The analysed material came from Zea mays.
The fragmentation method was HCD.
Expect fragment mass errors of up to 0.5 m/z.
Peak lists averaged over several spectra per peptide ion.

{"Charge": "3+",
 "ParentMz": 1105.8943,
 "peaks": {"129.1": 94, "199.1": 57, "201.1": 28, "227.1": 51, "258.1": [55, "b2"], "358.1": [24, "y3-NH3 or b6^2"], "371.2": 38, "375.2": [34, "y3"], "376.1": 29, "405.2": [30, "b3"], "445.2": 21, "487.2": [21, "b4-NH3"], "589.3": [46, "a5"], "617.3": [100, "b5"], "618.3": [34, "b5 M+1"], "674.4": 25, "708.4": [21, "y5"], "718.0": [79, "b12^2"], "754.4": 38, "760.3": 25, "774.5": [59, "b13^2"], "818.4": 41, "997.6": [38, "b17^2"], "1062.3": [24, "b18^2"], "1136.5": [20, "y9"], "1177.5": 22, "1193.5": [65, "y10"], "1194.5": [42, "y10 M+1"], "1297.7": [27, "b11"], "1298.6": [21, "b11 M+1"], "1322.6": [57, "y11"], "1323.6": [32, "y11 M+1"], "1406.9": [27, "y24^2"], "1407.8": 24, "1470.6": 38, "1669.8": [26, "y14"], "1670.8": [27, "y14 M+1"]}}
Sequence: KEFVLPEIEPDHIVSLFEGNSNLFWAER (almost certain)
Formula: C154H227N37O45
Calculated monoisotopic mass: 3314.6612 Da
Share of listed intensity explained: 63%